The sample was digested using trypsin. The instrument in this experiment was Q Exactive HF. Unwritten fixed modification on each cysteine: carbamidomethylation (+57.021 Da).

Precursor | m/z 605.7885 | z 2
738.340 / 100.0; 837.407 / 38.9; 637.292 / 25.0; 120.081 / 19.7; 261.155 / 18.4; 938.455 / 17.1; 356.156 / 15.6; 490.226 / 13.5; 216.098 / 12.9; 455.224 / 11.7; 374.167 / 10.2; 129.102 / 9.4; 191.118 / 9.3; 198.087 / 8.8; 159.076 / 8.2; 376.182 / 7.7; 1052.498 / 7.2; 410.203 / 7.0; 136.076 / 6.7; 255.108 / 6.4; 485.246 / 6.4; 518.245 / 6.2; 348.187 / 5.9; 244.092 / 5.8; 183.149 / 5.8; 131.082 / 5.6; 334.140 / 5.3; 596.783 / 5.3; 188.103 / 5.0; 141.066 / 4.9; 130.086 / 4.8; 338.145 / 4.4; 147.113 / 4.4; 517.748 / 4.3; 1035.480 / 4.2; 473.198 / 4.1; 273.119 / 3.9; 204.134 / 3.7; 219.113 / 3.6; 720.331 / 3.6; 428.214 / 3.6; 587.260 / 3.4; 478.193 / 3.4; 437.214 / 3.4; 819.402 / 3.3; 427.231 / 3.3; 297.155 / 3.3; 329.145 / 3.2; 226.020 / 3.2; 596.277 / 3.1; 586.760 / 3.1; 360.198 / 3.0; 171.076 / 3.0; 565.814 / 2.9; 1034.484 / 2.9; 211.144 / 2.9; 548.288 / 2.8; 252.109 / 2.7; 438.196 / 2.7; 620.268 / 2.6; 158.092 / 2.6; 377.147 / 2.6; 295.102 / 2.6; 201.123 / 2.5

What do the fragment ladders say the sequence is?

The precursor appears at m/z 605.7885 with charge 2+; its neutral mass is 1209.562 Da.

y ladder as read from the C-terminus, with water plus a proton (19.018) as the base:
y1 147.113: +128.095 = K
y2 204.134: +57.021 = G
y3 261.155: +57.021 = G
y4 376.182: +115.027 = D
y5 490.226: +114.044 = N
y6 637.292: +147.066 = F
y7 738.340: +101.048 = T
y8 837.407: +99.067 = V
y9 938.455: +101.048 = T
y10 1052.498: +114.043 = N
From: last y ion; to: whole peptide (MH+); difference: 158.07 = perhaps A + S, or G + T (order unknown)

b series, read from the N-terminus, beginning at a proton (1.007):
b2 159.076: +158.069 = perhaps A + S, or G + T (order unknown)
b3 273.119: +114.043 = N
b4 374.167: +101.048 = T

Partial sequence: [gap 158.069]NTVTFNDGGK.

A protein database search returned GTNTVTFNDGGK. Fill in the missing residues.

GT weighs 158.069, for the gap of 158.069.
Calculated mass 1209.563 Da; observed 1209.562 Da.

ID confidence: 99%
Peak labels: 147.113 = y1 | 204.134 = y2 | 261.155 = y3 | 376.182 = y4 | 490.226 = y5 | 637.292 = y6 | 738.340 = y7 | 837.407 = y8 | 938.455 = y9 | 1052.498 = y10 | 159.076 = b2 | 273.119 = b3 | 374.167 = b4 | 129.102 = y1-H2O | 130.086 = y1-NH3 | 473.198 = y5-NH3 | 620.268 = y6-NH3 | 720.331 = y7-H2O | 819.402 = y8-H2O | 410.203 = y8-H2O^2+ | 1034.484 = y10-H2O | 1035.480 = y10-NH3 | 517.748 = y10-H2O^2+ | 518.245 = y10-NH3^2+ | 141.066 = b2-H2O | 255.108 = b3-H2O | 356.156 = b4-H2O | 455.224 = b5-H2O | 131.082 = a2 | 596.783 = p-H2O^2+ | 188.103 = TN-CO internal | 198.087 = TN-H2O internal | 201.123 = TV internal | 216.098 = TN internal | 377.147 = FND internal | 478.193 = TFND internal | 120.081 = imm(F)